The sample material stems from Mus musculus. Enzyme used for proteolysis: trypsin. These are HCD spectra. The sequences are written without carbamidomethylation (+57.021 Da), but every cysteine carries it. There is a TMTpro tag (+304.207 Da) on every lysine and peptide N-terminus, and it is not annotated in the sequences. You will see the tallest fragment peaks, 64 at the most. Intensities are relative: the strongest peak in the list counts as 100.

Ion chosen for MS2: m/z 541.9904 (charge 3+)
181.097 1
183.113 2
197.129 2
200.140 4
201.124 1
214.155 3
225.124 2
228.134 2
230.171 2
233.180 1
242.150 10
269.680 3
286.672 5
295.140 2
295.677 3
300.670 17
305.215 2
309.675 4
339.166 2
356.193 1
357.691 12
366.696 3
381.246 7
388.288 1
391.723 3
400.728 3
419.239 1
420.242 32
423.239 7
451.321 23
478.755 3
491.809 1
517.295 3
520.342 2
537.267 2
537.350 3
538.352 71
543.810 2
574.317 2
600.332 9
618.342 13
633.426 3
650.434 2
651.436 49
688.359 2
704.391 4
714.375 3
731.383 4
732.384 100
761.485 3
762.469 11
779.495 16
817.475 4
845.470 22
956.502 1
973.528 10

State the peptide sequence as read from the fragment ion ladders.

Precursor m/z 541.9904 at 3+ works out to 1622.949 Da neutral mass.

y series, C-terminal residue first, counted from water plus a proton (19.018):
y1 451.321: +432.303 = K(+304.21)
y2 538.352: +87.031 = S
y3 651.436: +113.084 = L/I
y4 779.495: +128.059 = Q
Subtract the last y ion from the whole peptide (MH+): 844.46 = a gap of unknown composition

b series from the N-terminal end, starting value H+ (1.007):
b1 420.242: +419.235 = D with the terminal +304.21
b2 517.295: +97.053 = P
b3 618.342: +101.047 = T
b4 732.384: +114.042 = N
b5 845.470: +113.086 = L/I
b6 973.528: +128.058 = Q
Between the last b ion and the whole peptide (MH+ - H2O): 632.42 = a gap of unknown composition

Calculated mass 1622.949 Da; matched peptide DPTNIQLSK. The steps do not tell L from I, so the letters chosen there are not shown by the ladders.

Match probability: 99%
Fragment matches: y1 (451.321), y2 (538.352), y2 2+ (269.680), y3 (651.436), y4 (779.495), b1 (420.242), b2 (517.295), b3 (618.342), b4 (732.384), b5 (845.470), b6 (973.528), y2-H2O (520.342), y3-H2O (633.426), y4-H2O (761.485), y4-NH3 (762.469), y4-H2O 2+ (381.246), b3-H2O (600.332), b4-H2O (714.375), b6-NH3 (956.502), a4 (704.391), a5 (817.475), int(LS-H2O) (183.113), int(NI-CO) (200.140), int(LS) (201.124), int(IQ-CO) (214.155), int(NI) (228.134), int(IQ) (242.150), int(NIQ) (356.193), whole tag (305.215)